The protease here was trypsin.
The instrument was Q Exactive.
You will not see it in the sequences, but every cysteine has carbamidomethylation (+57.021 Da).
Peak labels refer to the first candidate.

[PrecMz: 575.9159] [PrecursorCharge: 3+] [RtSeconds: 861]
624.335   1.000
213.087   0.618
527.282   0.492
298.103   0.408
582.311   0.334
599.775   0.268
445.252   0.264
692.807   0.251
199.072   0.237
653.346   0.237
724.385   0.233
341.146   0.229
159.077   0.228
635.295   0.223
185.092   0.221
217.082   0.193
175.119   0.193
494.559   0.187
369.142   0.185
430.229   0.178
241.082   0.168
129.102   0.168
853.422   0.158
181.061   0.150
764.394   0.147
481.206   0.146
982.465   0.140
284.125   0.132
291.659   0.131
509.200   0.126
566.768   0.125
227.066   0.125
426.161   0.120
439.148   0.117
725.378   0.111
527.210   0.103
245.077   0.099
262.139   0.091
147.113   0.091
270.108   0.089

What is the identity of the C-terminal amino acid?
Arginine (R)

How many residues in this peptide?
It contains 16 residues.

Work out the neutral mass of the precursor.
1724.726 Da, obtained as 3 × (m/z − 1.00728).

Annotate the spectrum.
  175.12 y1
  217.08 a2
  227.07 b2-H2O
  245.08 b2
  284.13 int PDA
  291.66 y5^2
  439.15 b4-H2O
  445.25 y4
  494.56 y14^3
  582.31 y5
  599.78 y11^2
  635.30 y12^2
  653.35 y6
  692.81 y13^2
  724.39 y7
  853.42 y8
  982.47 y9

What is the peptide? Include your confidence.
EDPDASEEEAAHAQAR - almost certain